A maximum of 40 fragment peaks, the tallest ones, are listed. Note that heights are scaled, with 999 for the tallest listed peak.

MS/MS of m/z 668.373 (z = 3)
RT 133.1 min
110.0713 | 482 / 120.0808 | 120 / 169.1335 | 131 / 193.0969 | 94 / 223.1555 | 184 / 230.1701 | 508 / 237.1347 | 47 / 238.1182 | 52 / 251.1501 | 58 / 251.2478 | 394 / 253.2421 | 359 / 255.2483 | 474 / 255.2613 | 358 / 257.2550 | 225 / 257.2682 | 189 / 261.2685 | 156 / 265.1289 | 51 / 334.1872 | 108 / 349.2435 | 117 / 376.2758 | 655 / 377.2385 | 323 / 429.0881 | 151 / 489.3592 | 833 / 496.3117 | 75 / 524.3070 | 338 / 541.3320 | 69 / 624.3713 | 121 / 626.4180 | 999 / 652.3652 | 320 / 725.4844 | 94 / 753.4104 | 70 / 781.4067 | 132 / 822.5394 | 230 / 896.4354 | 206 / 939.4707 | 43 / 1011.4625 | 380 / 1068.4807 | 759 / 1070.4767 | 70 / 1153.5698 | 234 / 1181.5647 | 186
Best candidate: (tmt)-FFQEDN(deam)GLPVHIK(tmt)
Est. probability: 0.99
Close rivals: none close
Mods: a TMT 6/10/11-plex tag on the N-terminus, deamidation on N6 and a TMT 6/10/11-plex tag on K13
Elemental formula: C88[13C]8H145N19[15N]2O25
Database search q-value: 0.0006
Organism: Cyprinodon variegatus
Precursor neutral mass: 2002.097 Da
Order taken from the database: none
Fragment ions: 110.0713: immonium H, 120.0808: immonium F, 223.1555: HI-CO internal, 230.1701: intact tag, 237.1347: VH internal, 251.1501: HI internal, 334.1872: PVH internal, 349.2435: a1, 376.2758: y1, 377.2385: b1, 489.3592: y2, 496.3117: a2, 524.3070: b2, 624.3713: a3, 626.4180: y3, 652.3652: b3, 725.4844: y4, 753.4104: a4, 781.4067: b4, 822.5394: y5, 896.4354: b5, 1011.4625: b6, 1068.4807: b7, 1153.5698: a8, 1181.5647: b8

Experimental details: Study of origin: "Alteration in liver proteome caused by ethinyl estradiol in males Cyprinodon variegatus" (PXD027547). This sample is of Cyprinodon variegatus origin. Recorded for this sample: run type: fraction series; material: liver; sex: male; TMT mix: 5 ethinyl estradiol 100 ng/L pools and 5 solvent control (DMSO) pools; time: 7 days exposure. Digestion enzyme: trypsin. Instrument for these spectra: LTQ Orbitrap Elite.